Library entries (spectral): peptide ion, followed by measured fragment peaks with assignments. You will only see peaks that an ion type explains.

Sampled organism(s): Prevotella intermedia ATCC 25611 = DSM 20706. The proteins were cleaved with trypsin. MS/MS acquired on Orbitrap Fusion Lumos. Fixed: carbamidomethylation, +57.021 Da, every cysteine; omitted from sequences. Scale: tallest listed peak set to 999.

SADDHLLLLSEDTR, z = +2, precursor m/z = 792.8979
110.071: 155 imm H, 131.081: 51 a2, 159.076: 53 b2, 175.119: 110 y1, 223.156: 64 int(HL-CO)
225.098: 29 int(DH-CO), 251.150: 130 int(HL), 253.094: 65 int(DH), 259.141: 34 y2-NH3, 274.104: 29 b3
276.167: 973 y2, 366.177: 72 int(DHL), 368.121: 76 int(DDH), 391.195: 64 y3, 479.263: 31 int(DHLL)
481.206: 54 int(DDHL), 498.195: 381 a5, 508.178: 55 b5-H2O, 520.237: 43 y4, 526.190: 473 b5
598.837: 120 y10 2+, 607.269: 311 y5, 611.279: 212 a6, 621.263: 69 b6-H2O, 639.274: 564 b6
656.350: 66 y11 2+, 713.864: 71 y12 2+, 720.354: 422 y6, 724.365: 72 a7, 734.348: 65 b7-H2O
752.358: 376 b7, 783.893: 96 precursor-H2O 2+, 833.438: 624 y7, 865.442: 192 b8, 946.521: 999 y8
978.526: 86 b9, 1059.605: 498 y9, 1196.669: 63 y10, 1309.623: 105 b12
Assignment confidence: near certain, 99%

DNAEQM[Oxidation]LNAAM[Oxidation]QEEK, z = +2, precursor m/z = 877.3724
102.055: 84 imm E, 129.102: 210 y1-H2O, 130.086: 111 y1-NH3, 147.113: 289 y1, 201.087: 255 int(AE)
212.066: 98 b2-H2O, 230.077: 999 b2, 240.098: 148 int(EQ-H2O), 258.108: 169 int(EQ), 258.145: 263 y2-H2O
276.101: 136 int(QM[Oxidation]), 276.155: 318 y2, 284.089: 112 b3-NH3, 301.115: 445 b3, 315.133: 86 int(NAE)
329.147: 127 int(AEQ), 387.134: 245 int(EQM[Oxidation]-H2O), 387.187: 221 y3-H2O, 405.144: 166 int(EQM[Oxidation]), 405.198: 176 y3
413.128: 138 b4-NH3, 430.156: 254 b4, 516.228: 150 y4-NH3, 533.256: 204 y4, 558.218: 152 b5
616.294: 212 y5-CH4SO, 653.793: 107 y11-H2O 2+, 680.293: 397 y5, 687.331: 253 y6-CH4SO, 751.330: 528 y6
758.368: 153 y7-CH4SO, 822.365: 607 y7, 872.413: 559 y8-CH4SO, 919.374: 121 y8-NH3, 936.410: 700 y8
985.498: 310 y9-CH4SO, 1049.495: 586 y9, 1132.531: 279 y10-CH4SO, 1196.531: 311 y10, 1307.570: 162 y11-NH3
1324.577: 155 y11
Assignment confidence: near certain, 99%

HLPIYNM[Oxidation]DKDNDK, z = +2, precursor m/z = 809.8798
110.071: 176 imm H, 129.102: 14 y1-H2O, 147.113: 17 y1, 183.149: 64 int(LP-CO), 211.144: 39 int(LP)
223.155: 905 a2, 251.150: 999 b2, 262.141: 20 y2, 374.208: 21 int(PIY), 376.183: 40 y3
461.288: 21 b4, 491.211: 39 y4, 579.739: 20 y9 2+, 619.305: 75 y5, 636.284: 14 y10 2+
652.810: 67 y11-CH4SO 2+, 676.296: 13 y11-NH3 2+, 684.810: 135 y11 2+, 734.334: 29 y6, 741.350: 26 y12 2+
750.315: 30 int(PIYNM[Oxidation]D), 777.883: 29 precursor-CH4SO 2+, 778.384: 32 precursor-CH4SO 2+ isotope, 800.880: 17 precursor-H2O 2+, 817.367: 16 y7-CH4SO
881.370: 12 y7, 931.415: 22 y8-CH4SO, 995.412: 42 y8, 1094.476: 72 y9-CH4SO, 1158.487: 130 y9
1207.558: 23 y10-CH4SO, 1271.547: 14 y10, 1304.611: 469 y11-CH4SO, 1350.600: 55 y11-H2O, 1351.591: 70 y11-NH3
1368.609: 574 y11, 1481.710: 15 y12
Assignment confidence: near certain, 99%